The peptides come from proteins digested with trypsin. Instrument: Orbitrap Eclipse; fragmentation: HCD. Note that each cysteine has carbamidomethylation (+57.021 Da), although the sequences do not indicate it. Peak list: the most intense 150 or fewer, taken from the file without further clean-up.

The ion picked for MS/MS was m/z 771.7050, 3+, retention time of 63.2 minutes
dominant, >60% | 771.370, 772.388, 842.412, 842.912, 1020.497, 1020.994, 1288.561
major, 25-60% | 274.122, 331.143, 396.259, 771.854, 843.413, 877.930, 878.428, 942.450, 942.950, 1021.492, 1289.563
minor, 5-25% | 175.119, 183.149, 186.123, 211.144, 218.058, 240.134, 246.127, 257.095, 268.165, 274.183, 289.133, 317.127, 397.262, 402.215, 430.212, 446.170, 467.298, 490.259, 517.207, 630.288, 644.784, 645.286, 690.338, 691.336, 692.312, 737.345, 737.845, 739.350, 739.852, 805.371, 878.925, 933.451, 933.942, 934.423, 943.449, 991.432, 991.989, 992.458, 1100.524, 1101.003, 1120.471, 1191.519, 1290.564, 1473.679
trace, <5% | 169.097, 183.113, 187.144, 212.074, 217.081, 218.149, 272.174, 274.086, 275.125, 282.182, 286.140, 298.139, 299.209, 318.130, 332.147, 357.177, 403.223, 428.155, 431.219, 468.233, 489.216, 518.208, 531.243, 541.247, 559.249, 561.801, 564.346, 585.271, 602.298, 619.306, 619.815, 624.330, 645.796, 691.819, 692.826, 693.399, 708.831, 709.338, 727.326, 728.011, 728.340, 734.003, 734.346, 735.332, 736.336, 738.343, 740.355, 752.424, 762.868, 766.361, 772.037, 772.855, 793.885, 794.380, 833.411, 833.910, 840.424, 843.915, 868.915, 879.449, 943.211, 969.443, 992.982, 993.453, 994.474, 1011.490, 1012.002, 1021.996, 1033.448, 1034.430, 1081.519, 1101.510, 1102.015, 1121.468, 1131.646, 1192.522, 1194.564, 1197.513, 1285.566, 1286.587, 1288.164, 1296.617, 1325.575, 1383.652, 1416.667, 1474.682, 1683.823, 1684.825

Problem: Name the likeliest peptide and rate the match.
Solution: LCGVEAPLGKPAEGEDAESEVR
Confidence: 99%

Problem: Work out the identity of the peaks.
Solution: 1288.56 y(12); 842.41 y(16) 2+; 842.91 y(16) 2+ isotope; 1020.99 y(20) 2+ isotope; 1020.50 y(20) 2+; 1289.56 y(12) isotope; 942.95 y(18) 2+ isotope; 274.12 b(2); 878.43 y(17) 2+ isotope; 942.45 y(18) 2+; 877.93 y(17) 2+; 1021.49 y(20) 2+ 2nd isotope; 396.26 int. PLGK; 331.14 b(3); 843.41 y(16) 2+ 2nd isotope; 186.12 int. GK; 943.45 y(18) 2+ 2nd isotope; 644.78 y(12) 2+; 317.13 int. CGV; 402.22 a(4); 878.93 y(17) 2+ 2nd isotope; 991.43 y(9); 1290.56 y(12) 2nd isotope; 246.13 a(2); 645.29 y(12) 2+ isotope; 690.34 y(6); 991.99 y(19) 2+; 737.35 y(14) 2+; 274.18 y(2); 183.15 int. PL-CO; 430.21 b(4); 737.85 y(14) 2+ isotope; 1100.52 y(21) 2+; 1120.47 y(10); 268.17 int. PLG; 933.45 y(18)-H2O 2+; 805.37 y(7); 691.34 y(6) isotope; 211.14 int. PL; 490.26 y(4); 446.17 int. CGVE; 934.42 y(8); 218.06 int. CG; 397.26 int. PLGK isotope; 1473.68 y(14); 175.12 y(1); 630.29 b(6); 1191.52 y(11); 1022.00 y(20) 2+ 3rd isotope; 708.83 y(13) 2+; 619.31 y(5); 1683.82 y(16); 357.18 int. GVEA; 286.14 int. GVE; 843.92 y(16) 2+ 3rd isotope; 1474.68 y(14) isotope; 793.89 y(15) 2+; 833.41 y(16)-H2O 2+; 169.10 int. AP; 299.21 int. LGK; 1684.83 y(16) isotope; 1121.47 y(10) isotope; 1416.67 y(13); 833.91 y(16)-H2O 2+ isotope; 275.13 b(2) isotope; 298.14 int. EAP; 559.25 b(5); 602.30 a(6); 332.15 b(3) isotope; 282.18 int. APL; 1011.49 y(20)-H2O 2+; 794.38 y(15) 2+ isotope; 879.45 b(9)-H2O; 709.34 y(13) 2+ isotope; 431.22 b(4) isotope; 217.08 int. ES; 561.80 b(11) 2+; 541.25 b(5)-H2O; 564.35 int. PLGKPA; 868.92 y(17)-H2O 2+; 738.34 y(14) 2+ 2nd isotope; 318.13 int. CGV isotope; 840.42 b(8); 1192.52 y(11) isotope